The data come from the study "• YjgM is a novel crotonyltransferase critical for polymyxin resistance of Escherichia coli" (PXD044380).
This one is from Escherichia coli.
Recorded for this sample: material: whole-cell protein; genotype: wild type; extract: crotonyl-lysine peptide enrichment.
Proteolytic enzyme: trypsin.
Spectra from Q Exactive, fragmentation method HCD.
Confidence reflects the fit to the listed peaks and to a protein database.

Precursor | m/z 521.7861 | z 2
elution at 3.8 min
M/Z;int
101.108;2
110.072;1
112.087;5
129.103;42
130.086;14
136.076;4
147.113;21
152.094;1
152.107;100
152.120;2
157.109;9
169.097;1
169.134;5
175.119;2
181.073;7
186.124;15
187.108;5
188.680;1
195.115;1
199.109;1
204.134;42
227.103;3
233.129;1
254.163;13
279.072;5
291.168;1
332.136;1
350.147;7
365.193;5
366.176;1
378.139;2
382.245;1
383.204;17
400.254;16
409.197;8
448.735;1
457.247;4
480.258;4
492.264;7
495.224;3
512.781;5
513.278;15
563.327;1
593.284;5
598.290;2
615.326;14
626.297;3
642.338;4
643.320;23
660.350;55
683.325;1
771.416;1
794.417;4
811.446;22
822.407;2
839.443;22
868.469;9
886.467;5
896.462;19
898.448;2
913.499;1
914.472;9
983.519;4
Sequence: RPEPYK[+68.0262]GK
Conf.: high
Molecular formula: C48H75N13O13 | Theoretical neutral mass: 1041.5607 Da | Mass error: -3.0 ppm | Bonds covered: 7 of 7 | Taxon: Escherichia coli | Observed mass: 1041.558 Da
Peak labels: 147.113 [y1]; 204.134 [y2]; 400.254 [y3]; 886.467 [y7]; 254.163 [b2]; 383.204 [b3]; 480.258 [b4]; 643.320 [b5]; 839.443 [b6]; 896.462 [b7]; 448.735 [b7++]; 129.103 [y1-H2O]; 130.086 [y1-NH3]; 186.124 [y2-H2O]; 187.108 [y2-NH3]; 382.245 [y3-H2O]; 365.193 [b3-H2O]; 366.176 [b3-NH3]; 626.297 [b5-NH3]; 822.407 [b6-NH3]; 615.326 [a5]; 811.446 [a6]; 868.469 [a7]; 512.781 [parent-H2O++]; 513.278 [parent-NH3++]; 199.109 [internal PE-CO]; 227.103 [internal PE]; 457.247 [internal PYK[+68.0262]]; 101.108 [Imm-K]; 112.087 [Imm-R-NH3]; 136.076 [Imm-Y]